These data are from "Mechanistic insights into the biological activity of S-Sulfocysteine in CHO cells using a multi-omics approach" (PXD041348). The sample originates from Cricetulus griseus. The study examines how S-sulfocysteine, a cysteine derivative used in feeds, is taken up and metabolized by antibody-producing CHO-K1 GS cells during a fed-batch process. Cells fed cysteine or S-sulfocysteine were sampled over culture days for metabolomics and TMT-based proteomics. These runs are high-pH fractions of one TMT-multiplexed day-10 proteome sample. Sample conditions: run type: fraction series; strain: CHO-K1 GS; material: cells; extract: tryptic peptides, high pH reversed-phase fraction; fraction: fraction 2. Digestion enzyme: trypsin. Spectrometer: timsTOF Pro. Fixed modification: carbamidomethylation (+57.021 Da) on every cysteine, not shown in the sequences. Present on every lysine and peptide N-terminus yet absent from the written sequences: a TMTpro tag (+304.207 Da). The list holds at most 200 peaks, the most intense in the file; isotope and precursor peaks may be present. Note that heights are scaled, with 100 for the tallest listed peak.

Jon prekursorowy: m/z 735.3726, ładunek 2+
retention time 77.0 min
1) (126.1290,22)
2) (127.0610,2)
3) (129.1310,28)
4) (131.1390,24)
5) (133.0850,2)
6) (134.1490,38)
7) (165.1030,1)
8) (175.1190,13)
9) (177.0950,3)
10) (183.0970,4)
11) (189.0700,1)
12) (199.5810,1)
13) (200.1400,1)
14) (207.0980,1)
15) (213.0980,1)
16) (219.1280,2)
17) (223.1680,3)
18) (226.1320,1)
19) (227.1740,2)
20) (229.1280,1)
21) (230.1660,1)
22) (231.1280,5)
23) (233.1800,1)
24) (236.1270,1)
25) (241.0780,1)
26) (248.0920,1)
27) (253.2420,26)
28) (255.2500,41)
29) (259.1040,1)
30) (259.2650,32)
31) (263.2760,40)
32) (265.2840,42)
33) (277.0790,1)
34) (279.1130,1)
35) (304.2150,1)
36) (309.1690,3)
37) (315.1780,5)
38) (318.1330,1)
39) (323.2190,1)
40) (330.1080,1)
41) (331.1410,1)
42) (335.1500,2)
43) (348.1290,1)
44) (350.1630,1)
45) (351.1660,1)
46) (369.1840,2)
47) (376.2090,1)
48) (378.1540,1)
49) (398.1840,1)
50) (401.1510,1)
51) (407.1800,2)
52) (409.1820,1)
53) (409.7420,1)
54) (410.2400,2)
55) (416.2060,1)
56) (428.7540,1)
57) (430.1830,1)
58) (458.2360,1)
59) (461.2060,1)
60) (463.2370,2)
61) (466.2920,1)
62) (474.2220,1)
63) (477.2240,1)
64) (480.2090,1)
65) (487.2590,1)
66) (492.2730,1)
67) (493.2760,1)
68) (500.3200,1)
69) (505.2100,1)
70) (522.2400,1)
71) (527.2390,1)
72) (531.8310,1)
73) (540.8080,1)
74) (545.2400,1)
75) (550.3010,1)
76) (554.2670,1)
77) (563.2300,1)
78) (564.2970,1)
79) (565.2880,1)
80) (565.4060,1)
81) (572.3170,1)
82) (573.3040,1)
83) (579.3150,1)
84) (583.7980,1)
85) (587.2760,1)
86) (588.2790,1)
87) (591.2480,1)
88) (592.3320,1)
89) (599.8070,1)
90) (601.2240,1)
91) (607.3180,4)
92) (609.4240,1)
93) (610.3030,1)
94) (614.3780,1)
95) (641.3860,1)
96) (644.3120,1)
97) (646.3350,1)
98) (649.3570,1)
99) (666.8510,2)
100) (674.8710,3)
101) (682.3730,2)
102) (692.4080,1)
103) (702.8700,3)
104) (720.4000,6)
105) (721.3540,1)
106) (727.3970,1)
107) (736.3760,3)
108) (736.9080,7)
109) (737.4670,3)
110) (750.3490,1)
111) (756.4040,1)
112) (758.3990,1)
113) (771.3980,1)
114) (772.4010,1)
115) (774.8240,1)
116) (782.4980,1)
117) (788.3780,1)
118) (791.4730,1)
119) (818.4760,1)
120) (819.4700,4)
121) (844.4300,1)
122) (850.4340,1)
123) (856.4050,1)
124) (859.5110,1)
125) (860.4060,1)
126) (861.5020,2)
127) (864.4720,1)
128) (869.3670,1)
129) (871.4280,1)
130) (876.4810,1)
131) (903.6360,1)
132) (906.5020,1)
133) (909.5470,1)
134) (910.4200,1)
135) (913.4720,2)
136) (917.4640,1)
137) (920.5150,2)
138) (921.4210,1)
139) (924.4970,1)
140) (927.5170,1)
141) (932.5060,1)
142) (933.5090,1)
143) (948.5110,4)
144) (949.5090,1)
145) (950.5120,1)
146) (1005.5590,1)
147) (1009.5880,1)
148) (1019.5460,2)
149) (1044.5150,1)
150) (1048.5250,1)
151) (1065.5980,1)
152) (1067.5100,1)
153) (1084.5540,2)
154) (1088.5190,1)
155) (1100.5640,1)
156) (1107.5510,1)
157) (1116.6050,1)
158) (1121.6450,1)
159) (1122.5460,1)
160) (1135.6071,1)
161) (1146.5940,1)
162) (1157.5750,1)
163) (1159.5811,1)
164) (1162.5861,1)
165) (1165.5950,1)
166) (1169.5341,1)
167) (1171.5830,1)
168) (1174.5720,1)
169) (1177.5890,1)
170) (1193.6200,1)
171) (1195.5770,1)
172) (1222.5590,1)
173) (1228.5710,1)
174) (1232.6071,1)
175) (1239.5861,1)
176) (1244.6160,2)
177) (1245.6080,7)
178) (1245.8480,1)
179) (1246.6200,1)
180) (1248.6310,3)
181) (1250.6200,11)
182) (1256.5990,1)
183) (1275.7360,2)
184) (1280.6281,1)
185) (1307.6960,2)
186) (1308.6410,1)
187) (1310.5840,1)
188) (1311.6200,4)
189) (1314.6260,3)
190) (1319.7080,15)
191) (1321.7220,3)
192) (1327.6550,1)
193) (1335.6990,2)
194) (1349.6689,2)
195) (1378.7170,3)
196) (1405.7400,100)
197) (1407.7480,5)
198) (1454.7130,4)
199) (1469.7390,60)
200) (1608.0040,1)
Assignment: GMNIVEAM[Oxidation]ER (likely, 75%)
Measured neutral mass: 1468.731 Da
Assigned peaks:
  1469.7390 precursor+
  134.1490 reporter
  129.1310 reporter
  131.1390 reporter
  126.1290 reporter
  175.1190 y1+
  720.4000 b4+
  948.5110 b6+
  607.3180 b3+
  819.4700 b5+
  1019.5460 b7+
  920.5150 a6+
  913.4720 y8-CH4SO+
  587.2760 y5-CH4SO+
  692.4080 a4+
  791.4730 a5+
  505.2100 y4-NH3+
  588.2790 y5-CH4SO+ 13C
  458.2360 y4-CH4SO+
  949.5090 b6+ 13C
  750.3490 y6+
  950.5120 b6+ 13C2
  1044.5150 y9-CH4SO+